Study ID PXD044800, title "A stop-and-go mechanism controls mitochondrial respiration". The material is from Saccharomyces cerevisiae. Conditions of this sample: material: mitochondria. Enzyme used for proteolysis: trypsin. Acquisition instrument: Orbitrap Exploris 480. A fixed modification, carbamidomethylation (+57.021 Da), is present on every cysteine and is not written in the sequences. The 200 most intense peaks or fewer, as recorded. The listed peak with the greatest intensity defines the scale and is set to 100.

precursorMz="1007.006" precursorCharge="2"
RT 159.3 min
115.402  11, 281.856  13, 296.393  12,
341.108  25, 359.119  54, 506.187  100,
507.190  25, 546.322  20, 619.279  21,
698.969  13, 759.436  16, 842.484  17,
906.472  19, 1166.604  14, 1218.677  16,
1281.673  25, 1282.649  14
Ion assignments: 546.32 [y6], 759.44 [y9], 906.47 [y10], 1166.60 [y12], 1281.67 [y13], 359.12 [b3], 506.19 [b4], 619.28 [b5], 341.11 [b3-H2O], 507.19 [b4+i]
Potential peptides:
1) [+27.9949]-ESNFLIDFLM[+15.9949]GGVSAAVAK 40%
Measured neutral mass: 2011.997 Da